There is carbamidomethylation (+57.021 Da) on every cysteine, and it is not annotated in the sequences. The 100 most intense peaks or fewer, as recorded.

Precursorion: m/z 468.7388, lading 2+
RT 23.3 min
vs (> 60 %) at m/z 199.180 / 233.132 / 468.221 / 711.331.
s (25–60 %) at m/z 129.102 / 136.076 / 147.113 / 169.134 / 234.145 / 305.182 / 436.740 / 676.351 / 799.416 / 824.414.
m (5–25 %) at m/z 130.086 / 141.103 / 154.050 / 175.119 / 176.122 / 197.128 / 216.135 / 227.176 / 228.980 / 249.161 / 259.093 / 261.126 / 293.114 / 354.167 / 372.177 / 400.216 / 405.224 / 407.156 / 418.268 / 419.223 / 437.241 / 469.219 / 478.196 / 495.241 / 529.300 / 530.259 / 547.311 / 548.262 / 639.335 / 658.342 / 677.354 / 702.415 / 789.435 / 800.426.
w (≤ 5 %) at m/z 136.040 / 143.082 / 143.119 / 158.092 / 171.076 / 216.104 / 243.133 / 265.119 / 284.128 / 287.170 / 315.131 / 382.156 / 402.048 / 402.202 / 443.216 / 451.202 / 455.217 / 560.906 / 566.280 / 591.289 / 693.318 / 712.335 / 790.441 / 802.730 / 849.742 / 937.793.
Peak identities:
- 147.113: y1 +K
- 234.145: y2 +S
- 305.182: y3 +A
- 418.268: y4 +L
- 547.311: y5 +E
- 676.351: y6 +E
- 789.435: y7 +I
- 261.126: b2 +M[Oxidation]I
- 129.102: y1-H2O
- 130.086: y1-NH3
- 216.135: y2-H2O
- 287.170: y3-H2O
- 529.300: y5-H2O
- 658.342: y6-H2O
- 197.128: b2-CH4SO
- 455.217: b4-CH4SO
- 639.335: b6-CH4SO
- 233.132: a2
- 436.740: parent-CH4SO²⁺
- 354.167: int IEE-H2O
- 372.177: int IEE
- 443.216: int EELA
- 437.241: parent-CH4SO²⁺ 13C
- 677.354: y6 13C
- 790.441: y7 13C
Top candidate: M[Oxidation]IEELASK - 99%
Molecular formula: C39H69N9O15S | Theoretical neutral mass: 935.4634 Da | Precursor mass error: -0.4 ppm | Cleavages seen: 7 of 7 | Precursor neutral mass: 935.463 Da

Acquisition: Sample conditions: organism: Metallosphaera javensis and Candidatus Micrarchaeota ARM-1; material: whole cells; treatment: co-culture with symbiont ARM-1. The digestion used trypsin. How were the spectra acquired? On Orbitrap Exploris 480, using HCD.